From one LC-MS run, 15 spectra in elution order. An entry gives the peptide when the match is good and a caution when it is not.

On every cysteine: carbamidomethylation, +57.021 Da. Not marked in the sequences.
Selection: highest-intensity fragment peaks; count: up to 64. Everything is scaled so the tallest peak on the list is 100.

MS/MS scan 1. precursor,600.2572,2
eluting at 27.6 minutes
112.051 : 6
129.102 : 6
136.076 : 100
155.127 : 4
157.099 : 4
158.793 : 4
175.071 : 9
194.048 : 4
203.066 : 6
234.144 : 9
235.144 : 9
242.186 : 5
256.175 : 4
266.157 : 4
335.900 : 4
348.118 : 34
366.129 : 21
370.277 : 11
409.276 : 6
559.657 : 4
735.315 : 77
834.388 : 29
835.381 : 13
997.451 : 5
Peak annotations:
- immonium Y, 136.076
Top hit: [Acetyl]-YCVYYAYR
Confidence: 60%

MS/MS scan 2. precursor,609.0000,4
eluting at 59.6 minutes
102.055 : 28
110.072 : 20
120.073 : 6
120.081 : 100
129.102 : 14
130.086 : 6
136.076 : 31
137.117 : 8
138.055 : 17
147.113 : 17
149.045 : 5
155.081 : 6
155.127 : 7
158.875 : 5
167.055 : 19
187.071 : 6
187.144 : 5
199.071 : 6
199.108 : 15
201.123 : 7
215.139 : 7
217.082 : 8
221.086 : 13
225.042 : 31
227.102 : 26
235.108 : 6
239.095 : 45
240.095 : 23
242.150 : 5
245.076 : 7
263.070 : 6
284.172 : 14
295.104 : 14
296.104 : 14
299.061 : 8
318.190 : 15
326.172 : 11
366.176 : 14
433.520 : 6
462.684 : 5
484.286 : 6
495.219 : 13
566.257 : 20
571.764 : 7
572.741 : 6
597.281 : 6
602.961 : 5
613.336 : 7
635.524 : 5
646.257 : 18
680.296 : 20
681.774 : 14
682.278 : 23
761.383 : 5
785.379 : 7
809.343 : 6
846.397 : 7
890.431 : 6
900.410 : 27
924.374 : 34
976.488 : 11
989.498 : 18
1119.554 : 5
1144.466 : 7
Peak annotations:
- immonium E, 102.055
- immonium H, 110.072
- immonium F, 120.081
- y(1)-H2O, 129.102
- y(1)-NH3, 130.086
- y(1), 147.113
- internal GE, 187.071
- internal ES-H2O, 199.071
- a(2), 201.123
- internal ES, 217.082
- internal ED, 245.076
- internal M[Oxidation]D, 263.070
- y(2), 284.172
- b(3), 366.176
- b(9)++, 462.684
- y(4), 484.286
- b(4), 495.219
- b(5), 566.257
- y(10)++, 572.741
- y(5), 613.336
- y(11)++, 646.257
- b(7), 680.296
- y(12)++, 681.774
- y(12)++ M+1, 682.278
- y(7), 785.379
- b(8), 809.343
- y(8), 900.410
- b(9), 924.374
- y(10), 1144.466
Top hit: DLHEAGGEDFAM[Oxidation]DEDGDESIHK
Confidence: 99%
Formula: C99H145N27O43S

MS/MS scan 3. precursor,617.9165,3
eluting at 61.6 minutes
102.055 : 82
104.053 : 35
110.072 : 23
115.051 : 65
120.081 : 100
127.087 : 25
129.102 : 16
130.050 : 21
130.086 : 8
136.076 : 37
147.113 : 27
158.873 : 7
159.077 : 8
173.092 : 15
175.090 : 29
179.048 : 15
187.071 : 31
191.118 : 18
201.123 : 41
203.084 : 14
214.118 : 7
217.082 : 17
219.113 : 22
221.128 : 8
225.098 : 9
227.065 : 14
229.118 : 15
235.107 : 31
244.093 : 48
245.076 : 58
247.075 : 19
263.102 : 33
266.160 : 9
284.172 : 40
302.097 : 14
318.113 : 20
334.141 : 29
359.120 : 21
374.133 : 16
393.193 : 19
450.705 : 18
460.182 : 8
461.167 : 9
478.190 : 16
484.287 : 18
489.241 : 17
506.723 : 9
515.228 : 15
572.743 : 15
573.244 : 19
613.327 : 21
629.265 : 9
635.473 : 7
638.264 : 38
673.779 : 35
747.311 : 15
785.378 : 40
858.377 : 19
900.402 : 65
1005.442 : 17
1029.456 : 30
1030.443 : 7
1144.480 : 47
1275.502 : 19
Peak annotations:
- immonium E, 102.055
- immonium M, 104.053
- immonium H, 110.072
- b(2), 115.051
- immonium F, 120.081
- y(1)-H2O, 129.102
- y(1)-NH3, 130.086
- y(1), 147.113
- internal GE-CO, 159.077
- internal AM-CO, 175.090
- internal GE, 187.071
- internal FA-CO, 191.118
- internal SI, 201.123
- internal AM, 203.084
- internal ES, 217.082
- internal FA, 219.113
- internal ED-H2O, 227.065
- internal DF-CO, 235.107
- b(3), 244.093
- internal ED, 245.076
- internal MD, 247.075
- internal DF, 263.102
- y(2)-H2O, 266.160
- y(2), 284.172
- internal GED, 302.097
- internal AMD, 318.113
- internal DFA, 334.141
- b(4), 359.120
- y(7)++, 393.193
- y(8)++, 450.705
- y(4), 484.287
- y(9)-NH3++, 506.723
- y(9)++, 515.228
- y(10)++, 572.743
- y(10)++ M+1, 573.244
- y(5), 613.327
- y(11)-H2O++, 629.265
- y(11)++, 638.264
- y(12)++, 673.779
- y(13)++, 747.311
- y(7), 785.378
- y(8), 900.402
- y(9), 1029.456
- y(10), 1144.480
- y(11), 1275.502
Top hit: GGEDFAMDEDGDESIHK
Confidence: 99%
Formula: C75H110N20O33S

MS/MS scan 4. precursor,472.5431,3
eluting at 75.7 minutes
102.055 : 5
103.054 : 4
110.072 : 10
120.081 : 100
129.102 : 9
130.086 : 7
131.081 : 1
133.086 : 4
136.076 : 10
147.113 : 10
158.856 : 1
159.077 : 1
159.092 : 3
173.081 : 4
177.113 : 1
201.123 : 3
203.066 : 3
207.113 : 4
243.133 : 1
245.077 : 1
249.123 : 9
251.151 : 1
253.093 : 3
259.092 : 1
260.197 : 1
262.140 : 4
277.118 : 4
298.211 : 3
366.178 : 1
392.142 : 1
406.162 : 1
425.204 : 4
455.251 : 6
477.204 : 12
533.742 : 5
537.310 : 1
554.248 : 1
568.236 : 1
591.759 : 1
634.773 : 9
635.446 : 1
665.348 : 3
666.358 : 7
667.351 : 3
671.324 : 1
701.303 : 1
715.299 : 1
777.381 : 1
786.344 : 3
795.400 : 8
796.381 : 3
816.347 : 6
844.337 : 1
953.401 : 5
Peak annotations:
- immonium E, 102.055
- immonium H, 110.072
- immonium F, 120.081
- y(1)-H2O, 129.102
- y(1)-NH3, 130.086
- immonium Y, 136.076
- y(1), 147.113
- internal SD, 203.066
- a(2), 207.113
- internal FE-CO, 249.123
- internal IH, 251.151
- internal HD, 253.093
- y(2), 262.140
- internal FE, 277.118
- internal DIH, 366.178
- internal DFE, 392.142
- y(3), 425.204
- y(7)++, 477.204
- y(8)++, 533.742
- y(4), 554.248
- y(10)++, 634.773
- y(5), 701.303
- b(6), 715.299
- y(6), 816.347
- y(7), 953.401
Top hit: FSDIHDFEYDK
Confidence: 99%
Formula: C65H86N14O22

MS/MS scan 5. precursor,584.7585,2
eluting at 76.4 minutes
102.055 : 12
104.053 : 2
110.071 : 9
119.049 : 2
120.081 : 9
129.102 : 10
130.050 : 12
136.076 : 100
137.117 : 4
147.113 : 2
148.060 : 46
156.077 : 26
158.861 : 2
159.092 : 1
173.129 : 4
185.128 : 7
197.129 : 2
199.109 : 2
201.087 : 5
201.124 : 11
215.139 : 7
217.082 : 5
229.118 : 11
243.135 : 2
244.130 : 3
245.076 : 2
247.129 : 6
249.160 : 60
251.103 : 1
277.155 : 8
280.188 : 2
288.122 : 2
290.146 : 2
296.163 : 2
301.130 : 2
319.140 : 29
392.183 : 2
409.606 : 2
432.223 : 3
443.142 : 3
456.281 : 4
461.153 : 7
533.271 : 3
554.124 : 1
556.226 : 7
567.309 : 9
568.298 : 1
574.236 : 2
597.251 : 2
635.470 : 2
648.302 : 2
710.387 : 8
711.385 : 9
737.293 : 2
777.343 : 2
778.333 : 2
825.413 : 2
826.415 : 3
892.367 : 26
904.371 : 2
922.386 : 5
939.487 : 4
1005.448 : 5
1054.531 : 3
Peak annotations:
- immonium E, 102.055
- immonium H, 110.071
- immonium Y, 136.076
- y(1), 156.077
- internal TI-H2O, 197.129
- internal LD-CO, 201.124
- internal TI, 215.139
- internal DT, 217.082
- internal LD, 229.118
- internal DE, 245.076
- a(2), 249.160
- b(2), 277.155
- y(2)-H2O, 301.130
- y(2), 319.140
- b(3), 392.183
- y(3), 432.223
- internal DEDT, 461.153
- y(4), 533.271
- y(5), 648.302
- b(6), 737.293
- y(6), 777.343
- y(7), 892.367
- y(8), 1005.448
Top hit: YLDEDTIYH
Confidence: 90%
Formula: C53H73N11O19

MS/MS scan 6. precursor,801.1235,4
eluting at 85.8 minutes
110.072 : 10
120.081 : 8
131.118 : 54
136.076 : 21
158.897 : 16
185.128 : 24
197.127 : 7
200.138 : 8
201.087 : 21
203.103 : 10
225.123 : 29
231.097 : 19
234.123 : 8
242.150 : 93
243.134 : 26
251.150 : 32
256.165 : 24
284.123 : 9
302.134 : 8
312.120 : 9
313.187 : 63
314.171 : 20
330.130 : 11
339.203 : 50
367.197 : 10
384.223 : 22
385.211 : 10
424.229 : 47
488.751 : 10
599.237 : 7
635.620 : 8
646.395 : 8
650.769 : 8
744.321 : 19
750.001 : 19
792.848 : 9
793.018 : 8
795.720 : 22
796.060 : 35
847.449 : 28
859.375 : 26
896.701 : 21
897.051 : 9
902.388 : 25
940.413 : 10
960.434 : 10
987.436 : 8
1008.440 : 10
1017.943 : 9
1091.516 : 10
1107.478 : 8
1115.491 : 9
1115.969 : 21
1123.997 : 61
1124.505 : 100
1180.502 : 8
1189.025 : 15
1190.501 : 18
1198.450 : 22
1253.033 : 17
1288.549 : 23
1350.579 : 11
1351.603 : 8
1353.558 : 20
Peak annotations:
- immonium H, 110.072
- b(2)-NH3, 225.123
- b(2), 242.150
- internal AAL, 256.165
- internal EPG, 284.123
- internal EAE-H2O, 312.120
- b(3), 313.187
- internal ALE, 314.171
- internal EAE, 330.130
- b(4)-NH3, 367.197
- b(4), 384.223
- y(8)++, 424.229
- y(9)++, 488.751
- y(8), 847.449
- y(23)+++, 859.375
- y(24)+++, 902.388
- b(26)+++, 940.413
- y(17)++, 960.434
- y(27)+++, 987.436
- y(18)++, 1017.943
- y(10), 1091.516
- y(20)-NH3++, 1115.491
- y(20)++, 1123.997
- y(20)++ M+1, 1124.505
- y(22)++, 1253.033
- y(23)++, 1288.549
Top hit: LQAALEAEEPDDERELDADDEPGRPGHIN
Confidence: 90%
Formula: C132H205N39O54

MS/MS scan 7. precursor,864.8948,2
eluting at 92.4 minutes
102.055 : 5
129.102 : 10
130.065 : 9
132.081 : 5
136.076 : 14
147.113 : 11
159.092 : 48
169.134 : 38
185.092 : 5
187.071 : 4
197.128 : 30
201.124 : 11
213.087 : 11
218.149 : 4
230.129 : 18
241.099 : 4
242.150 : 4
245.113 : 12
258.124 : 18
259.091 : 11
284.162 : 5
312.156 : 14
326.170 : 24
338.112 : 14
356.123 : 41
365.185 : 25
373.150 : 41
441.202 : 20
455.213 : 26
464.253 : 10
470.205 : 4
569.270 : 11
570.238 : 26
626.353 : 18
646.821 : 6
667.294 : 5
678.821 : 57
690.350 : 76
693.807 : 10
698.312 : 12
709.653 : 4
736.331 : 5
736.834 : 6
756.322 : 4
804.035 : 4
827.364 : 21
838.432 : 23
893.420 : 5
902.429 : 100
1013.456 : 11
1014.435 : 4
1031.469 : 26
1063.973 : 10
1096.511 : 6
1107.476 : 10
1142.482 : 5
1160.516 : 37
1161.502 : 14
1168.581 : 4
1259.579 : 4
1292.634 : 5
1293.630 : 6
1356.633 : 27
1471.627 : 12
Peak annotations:
- immonium E, 102.055
- y(1)-H2O, 129.102
- y(1), 147.113
- immonium W, 159.092
- internal PV-CO, 169.134
- internal DP-CO, 185.092
- internal AD, 187.071
- internal PV, 197.128
- y(2)-NH3, 201.124
- internal DP, 213.087
- y(2), 218.149
- a(2), 230.129
- b(2), 258.124
- internal EE, 259.091
- internal DPV, 312.156
- internal PVE, 326.170
- y(3), 365.185
- b(3), 373.150
- internal PVEE, 455.213
- y(4), 464.253
- b(4), 470.205
- b(5), 569.270
- y(6)-CH4SO, 626.353
- y(12)-CH4SO++, 646.821
- internal PVEEPD, 667.294
- y(12)++, 678.821
- y(6), 690.350
- b(6), 698.312
- y(13)++, 736.331
- y(13)++ M+1, 736.834
- b(7), 827.364
- y(8)-CH4SO, 838.432
- y(8), 902.429
- y(9)-H2O, 1013.456
- y(9)-NH3, 1014.435
- y(9), 1031.469
- y(10)-CH4SO, 1096.511
- y(10), 1160.516
- y(11), 1259.579
- y(12)-CH4SO, 1292.634
- y(12)-CH4SO M+1, 1293.630
- y(12), 1356.633
Top hit: WADPVEEPDPEVM[Oxidation]AK
Confidence: 99%
Formula: C76H113N17O27S

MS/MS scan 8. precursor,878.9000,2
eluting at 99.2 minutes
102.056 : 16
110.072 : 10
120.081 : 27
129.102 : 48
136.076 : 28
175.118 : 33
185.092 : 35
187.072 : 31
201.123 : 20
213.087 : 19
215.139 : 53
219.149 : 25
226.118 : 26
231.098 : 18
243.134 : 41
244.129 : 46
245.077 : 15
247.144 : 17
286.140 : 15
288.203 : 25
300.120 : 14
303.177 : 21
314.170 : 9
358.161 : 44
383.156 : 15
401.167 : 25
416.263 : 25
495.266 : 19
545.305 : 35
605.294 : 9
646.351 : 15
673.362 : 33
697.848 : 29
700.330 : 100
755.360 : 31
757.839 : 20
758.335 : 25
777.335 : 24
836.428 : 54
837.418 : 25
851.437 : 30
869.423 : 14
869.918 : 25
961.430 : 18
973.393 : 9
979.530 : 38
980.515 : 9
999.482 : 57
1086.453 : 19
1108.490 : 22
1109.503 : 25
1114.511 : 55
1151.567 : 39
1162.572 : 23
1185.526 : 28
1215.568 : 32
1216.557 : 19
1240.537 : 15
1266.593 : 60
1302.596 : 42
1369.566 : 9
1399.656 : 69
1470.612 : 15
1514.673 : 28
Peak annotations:
- immonium E, 102.056
- immonium Y, 136.076
- y(1), 175.118
- internal PS, 185.092
- internal DP, 213.087
- a(2), 215.139
- b(2), 243.134
- internal ED, 245.077
- internal PST, 286.140
- internal DPS, 300.120
- y(2), 303.177
- b(3), 358.161
- internal DPST, 401.167
- y(3), 416.263
- y(4), 545.305
- y(5), 673.362
- y(11)++, 700.330
- y(12)++, 757.839
- y(12)++ M+1, 758.335
- y(6), 836.428
- y(7), 999.482
- y(8), 1114.511
- y(9), 1215.568
- y(10), 1302.596
- y(11), 1399.656
- y(12), 1514.673
Top hit: LEDPSTDYYQELQR
Confidence: 90%
Formula: C76H113N19O29

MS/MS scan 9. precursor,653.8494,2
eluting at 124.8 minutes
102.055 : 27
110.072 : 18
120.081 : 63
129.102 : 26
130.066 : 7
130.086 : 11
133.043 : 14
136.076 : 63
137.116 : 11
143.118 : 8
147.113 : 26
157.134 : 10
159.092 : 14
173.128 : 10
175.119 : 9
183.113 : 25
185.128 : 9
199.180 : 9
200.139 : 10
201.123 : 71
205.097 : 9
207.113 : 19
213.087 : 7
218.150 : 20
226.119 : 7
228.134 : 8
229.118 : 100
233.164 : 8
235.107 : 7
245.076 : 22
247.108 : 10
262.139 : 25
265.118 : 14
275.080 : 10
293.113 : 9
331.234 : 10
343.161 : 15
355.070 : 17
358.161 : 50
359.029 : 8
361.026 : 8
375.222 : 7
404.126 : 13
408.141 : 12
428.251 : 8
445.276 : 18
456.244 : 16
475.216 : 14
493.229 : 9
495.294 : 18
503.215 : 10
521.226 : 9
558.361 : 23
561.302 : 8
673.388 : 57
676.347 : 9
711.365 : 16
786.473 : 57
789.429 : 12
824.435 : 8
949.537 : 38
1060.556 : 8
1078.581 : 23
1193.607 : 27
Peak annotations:
- immonium E, 102.055
- y(1)-H2O, 129.102
- y(1)-NH3, 130.086
- immonium Y, 136.076
- y(1), 147.113
- internal IA-CO, 157.134
- internal IA, 185.128
- y(2)-H2O, 200.139
- a(2), 201.123
- y(2), 218.150
- internal LN, 228.134
- b(2), 229.118
- internal DE, 245.076
- internal EY-CO, 265.118
- internal EY, 293.113
- y(3), 331.234
- internal DLN, 343.161
- b(3), 358.161
- internal DEY, 408.141
- y(4)-NH3, 428.251
- y(4), 445.276
- internal LDLN, 456.244
- a(4), 493.229
- b(4)-H2O, 503.215
- b(4), 521.226
- y(5), 558.361
- y(6), 673.388
- y(7), 786.473
- y(8), 949.537
- y(9), 1078.581
- y(10), 1193.607
Top hit: LDEYLDLNIAK
Confidence: 99%
Formula: C59H95N13O20

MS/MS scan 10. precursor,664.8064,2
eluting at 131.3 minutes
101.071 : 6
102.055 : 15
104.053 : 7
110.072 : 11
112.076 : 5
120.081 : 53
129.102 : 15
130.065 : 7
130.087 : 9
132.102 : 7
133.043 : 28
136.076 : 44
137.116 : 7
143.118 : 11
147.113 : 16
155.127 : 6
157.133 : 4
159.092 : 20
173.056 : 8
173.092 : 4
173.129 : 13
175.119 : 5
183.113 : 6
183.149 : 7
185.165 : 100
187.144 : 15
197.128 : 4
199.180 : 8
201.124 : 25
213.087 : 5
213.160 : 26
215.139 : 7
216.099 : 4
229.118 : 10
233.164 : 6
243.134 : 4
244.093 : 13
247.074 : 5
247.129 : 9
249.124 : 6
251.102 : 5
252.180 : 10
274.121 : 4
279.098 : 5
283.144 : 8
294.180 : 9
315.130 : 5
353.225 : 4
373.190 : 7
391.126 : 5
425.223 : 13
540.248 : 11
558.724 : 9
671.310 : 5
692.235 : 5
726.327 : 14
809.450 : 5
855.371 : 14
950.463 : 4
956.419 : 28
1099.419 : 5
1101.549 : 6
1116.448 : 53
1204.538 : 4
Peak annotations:
- immonium E, 102.055
- immonium M, 104.053
- immonium F, 120.081
- y(1)-H2O, 129.102
- y(1)-NH3, 130.087
- immonium C(cam), 133.043
- y(1), 147.113
- immonium W, 159.092
- a(2), 185.165
- b(2), 213.160
- internal DM, 247.074
- internal IC, 274.121
- y(2), 294.180
- b(3), 373.190
- internal CTE, 391.126
- y(3), 425.223
- y(4), 540.248
- y(8)++, 558.724
- y(5), 726.327
- y(6), 855.371
- y(7), 956.419
- y(8)-NH3, 1099.419
- y(8), 1116.448
Top hit: VICTEWDMFK
Confidence: 99%
Formula: C60H89N13O17S2

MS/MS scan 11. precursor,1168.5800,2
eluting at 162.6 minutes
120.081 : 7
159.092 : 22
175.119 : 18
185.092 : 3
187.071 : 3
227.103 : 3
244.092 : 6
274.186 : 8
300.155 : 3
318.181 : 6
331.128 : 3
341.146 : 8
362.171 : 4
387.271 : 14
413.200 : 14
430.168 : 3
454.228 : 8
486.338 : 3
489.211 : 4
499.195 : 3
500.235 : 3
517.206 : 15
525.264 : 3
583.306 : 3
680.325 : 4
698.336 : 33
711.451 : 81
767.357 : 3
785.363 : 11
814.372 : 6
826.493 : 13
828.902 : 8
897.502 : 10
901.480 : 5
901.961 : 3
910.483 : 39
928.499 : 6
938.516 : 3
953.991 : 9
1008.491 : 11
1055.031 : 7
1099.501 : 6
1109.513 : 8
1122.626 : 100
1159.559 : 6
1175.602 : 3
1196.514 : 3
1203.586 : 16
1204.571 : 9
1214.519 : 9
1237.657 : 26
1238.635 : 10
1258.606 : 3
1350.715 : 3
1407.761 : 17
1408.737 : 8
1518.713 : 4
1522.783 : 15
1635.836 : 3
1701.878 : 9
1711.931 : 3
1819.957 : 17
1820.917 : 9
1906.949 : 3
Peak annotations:
- immonium W, 159.092
- y(1), 175.119
- internal SP, 185.092
- internal GE, 187.071
- b(3), 244.092
- y(2), 274.186
- internal DPQ, 341.146
- y(3), 387.271
- internal PSLD, 413.200
- b(4), 430.168
- internal LDPQ, 454.228
- y(4), 486.338
- a(5), 489.211
- b(5)-H2O, 499.195
- b(5), 517.206
- internal PSLDGL, 583.306
- y(6), 711.451
- b(8), 814.372
- y(8), 897.502
- y(17)-H2O++, 901.480
- y(17)-NH3++, 901.961
- y(17)++, 910.483
- y(18)++, 953.991
- b(11), 1099.501
- y(10), 1122.626
- parent-H2O++, 1159.559
- b(12)-H2O, 1196.514
- b(12), 1214.519
- y(11), 1237.657
- y(12), 1350.715
- y(13), 1407.761
- y(14), 1522.783
- y(17), 1819.957
Top hit: GGEWSPSLDGLDPQADPQVLVR
Confidence: 99%
Formula: C102H158N28O35

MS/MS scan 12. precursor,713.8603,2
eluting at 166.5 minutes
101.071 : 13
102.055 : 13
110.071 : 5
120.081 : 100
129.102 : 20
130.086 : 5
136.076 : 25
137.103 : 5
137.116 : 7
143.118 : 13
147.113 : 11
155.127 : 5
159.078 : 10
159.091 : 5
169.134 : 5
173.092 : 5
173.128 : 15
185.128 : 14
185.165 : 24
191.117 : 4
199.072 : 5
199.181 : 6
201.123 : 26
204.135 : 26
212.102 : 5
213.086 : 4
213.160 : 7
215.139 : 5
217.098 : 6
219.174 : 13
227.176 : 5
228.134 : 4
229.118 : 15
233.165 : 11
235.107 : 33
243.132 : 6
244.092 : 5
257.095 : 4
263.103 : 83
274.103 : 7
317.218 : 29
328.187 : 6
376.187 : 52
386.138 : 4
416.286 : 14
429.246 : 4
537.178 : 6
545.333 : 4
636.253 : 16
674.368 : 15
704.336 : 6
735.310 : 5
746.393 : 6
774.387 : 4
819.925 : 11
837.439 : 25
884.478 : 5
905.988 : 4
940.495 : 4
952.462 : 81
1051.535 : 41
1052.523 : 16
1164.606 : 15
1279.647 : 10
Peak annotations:
- immonium E, 102.055
- immonium F, 120.081
- y(1)-H2O, 129.102
- y(1)-NH3, 130.086
- immonium Y, 136.076
- y(1), 147.113
- internal LV-CO, 185.165
- internal DL-CO, 201.123
- y(2), 204.135
- internal LV, 213.160
- internal DL, 229.118
- a(2), 235.107
- b(2), 263.103
- y(3), 317.218
- internal DLV, 328.187
- b(3), 376.187
- y(4), 416.286
- y(5), 545.333
- y(6), 674.368
- y(7), 837.439
- y(8), 952.462
- y(9), 1051.535
- y(10), 1164.606
- y(11), 1279.647
Top hit: FDLVDYEEVLGK
Confidence: 99%
Formula: C66H99N13O22

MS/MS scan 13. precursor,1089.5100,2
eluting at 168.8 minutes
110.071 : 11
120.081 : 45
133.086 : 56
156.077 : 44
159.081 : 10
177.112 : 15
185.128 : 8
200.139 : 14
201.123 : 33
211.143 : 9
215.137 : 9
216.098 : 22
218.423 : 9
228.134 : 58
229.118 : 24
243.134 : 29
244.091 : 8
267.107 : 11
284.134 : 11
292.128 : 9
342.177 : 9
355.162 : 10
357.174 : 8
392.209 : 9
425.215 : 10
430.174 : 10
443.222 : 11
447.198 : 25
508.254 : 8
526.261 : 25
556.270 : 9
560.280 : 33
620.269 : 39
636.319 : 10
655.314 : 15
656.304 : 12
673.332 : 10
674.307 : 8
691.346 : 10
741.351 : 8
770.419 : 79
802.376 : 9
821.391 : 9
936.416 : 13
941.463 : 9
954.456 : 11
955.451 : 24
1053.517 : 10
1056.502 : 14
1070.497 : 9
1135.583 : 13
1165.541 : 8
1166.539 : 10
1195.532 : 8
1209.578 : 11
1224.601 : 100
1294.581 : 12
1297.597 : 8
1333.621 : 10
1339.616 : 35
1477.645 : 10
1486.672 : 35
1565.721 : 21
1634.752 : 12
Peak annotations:
- immonium H, 110.071
- immonium F, 120.081
- y(1), 156.077
- a(2), 200.139
- internal PI, 211.143
- internal NT, 216.098
- b(2), 228.134
- y(2)-NH3, 267.107
- y(2), 284.134
- internal YQ, 292.128
- b(3), 342.177
- b(4)-H2O, 425.215
- y(3)-NH3, 430.174
- b(4), 443.222
- y(3), 447.198
- b(5)-H2O, 526.261
- y(4), 560.280
- b(6)-H2O, 673.332
- b(6)-NH3, 674.307
- b(6), 691.346
- y(6), 770.419
- b(7)-NH3, 821.391
- b(8)-NH3, 936.416
- y(10), 1056.502
- y(12), 1224.601
- y(13), 1339.616
- y(14), 1486.672
Top hit: NLNTTFFDPAGGGDPILYQH isolated at M+1
Confidence: 90%
Formula: C99H141N25O31

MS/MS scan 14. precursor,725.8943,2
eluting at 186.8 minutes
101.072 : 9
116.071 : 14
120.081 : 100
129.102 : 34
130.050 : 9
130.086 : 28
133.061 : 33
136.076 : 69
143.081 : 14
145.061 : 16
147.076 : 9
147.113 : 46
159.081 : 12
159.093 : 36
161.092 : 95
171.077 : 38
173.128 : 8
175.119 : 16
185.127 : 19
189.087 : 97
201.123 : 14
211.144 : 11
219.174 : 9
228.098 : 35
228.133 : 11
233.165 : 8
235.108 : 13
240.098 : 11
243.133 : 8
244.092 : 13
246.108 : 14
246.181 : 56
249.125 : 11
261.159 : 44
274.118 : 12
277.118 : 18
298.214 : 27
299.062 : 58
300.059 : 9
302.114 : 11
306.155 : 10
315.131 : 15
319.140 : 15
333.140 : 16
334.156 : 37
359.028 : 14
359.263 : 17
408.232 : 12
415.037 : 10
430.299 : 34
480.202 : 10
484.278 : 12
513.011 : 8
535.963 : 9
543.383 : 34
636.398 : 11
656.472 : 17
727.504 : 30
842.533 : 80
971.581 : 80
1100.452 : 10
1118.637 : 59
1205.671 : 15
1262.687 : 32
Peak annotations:
- immonium F, 120.081
- y(1)-H2O, 129.102
- y(1)-NH3, 130.086
- internal SG, 145.061
- y(1), 147.113
- a(2), 161.092
- b(2)-H2O, 171.077
- internal AL, 185.127
- b(2), 189.087
- b(3)-H2O, 228.098
- internal SF, 235.108
- b(3), 246.108
- y(2), 246.181
- internal FE-CO, 249.125
- internal FE, 277.118
- internal ALL, 298.214
- b(4)-H2O, 315.131
- b(4), 333.140
- y(3), 359.263
- y(4), 430.299
- b(5), 480.202
- y(5), 543.383
- y(6), 656.472
- y(7), 727.504
- y(8), 842.533
- y(9), 971.581
- y(10), 1118.637
- y(11), 1205.671
- y(12), 1262.687
Top hit: TSGSFEDALLAIVK
Confidence: 99%
Formula: C65H107N15O22

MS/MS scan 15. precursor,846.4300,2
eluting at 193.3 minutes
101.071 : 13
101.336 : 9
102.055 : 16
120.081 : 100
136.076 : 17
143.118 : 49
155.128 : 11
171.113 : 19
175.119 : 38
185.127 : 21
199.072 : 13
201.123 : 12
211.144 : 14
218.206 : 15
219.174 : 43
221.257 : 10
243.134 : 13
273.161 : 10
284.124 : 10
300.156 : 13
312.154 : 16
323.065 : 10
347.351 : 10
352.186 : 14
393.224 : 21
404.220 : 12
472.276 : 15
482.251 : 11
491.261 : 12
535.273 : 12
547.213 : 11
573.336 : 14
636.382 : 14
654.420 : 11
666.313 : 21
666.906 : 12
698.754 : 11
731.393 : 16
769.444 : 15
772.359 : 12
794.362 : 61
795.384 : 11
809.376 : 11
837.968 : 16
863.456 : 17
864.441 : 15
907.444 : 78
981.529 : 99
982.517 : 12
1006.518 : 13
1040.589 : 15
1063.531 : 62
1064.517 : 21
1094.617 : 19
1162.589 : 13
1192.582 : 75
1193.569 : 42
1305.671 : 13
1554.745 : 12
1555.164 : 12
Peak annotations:
- immonium Q, 101.071
- immonium E, 102.055
- a(2), 143.118
- b(2), 171.113
- y(1), 175.119
- b(3), 300.156
- y(3), 404.220
- b(5)-H2O, 482.251
- y(4), 535.273
- y(5), 666.313
- y(6), 794.362
- y(7), 907.444
- y(8), 1006.518
- y(9), 1063.531
- y(10), 1192.582
- y(11), 1305.671
Top hit: GIESLEGVLQMMQTR
Confidence: 99%
Formula: C70H122N20O24S2

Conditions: This one is from Homo sapiens. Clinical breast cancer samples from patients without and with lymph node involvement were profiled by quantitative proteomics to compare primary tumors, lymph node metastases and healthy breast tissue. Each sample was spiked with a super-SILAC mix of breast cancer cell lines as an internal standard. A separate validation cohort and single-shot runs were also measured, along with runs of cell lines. How were the ions fragmented? By HCD.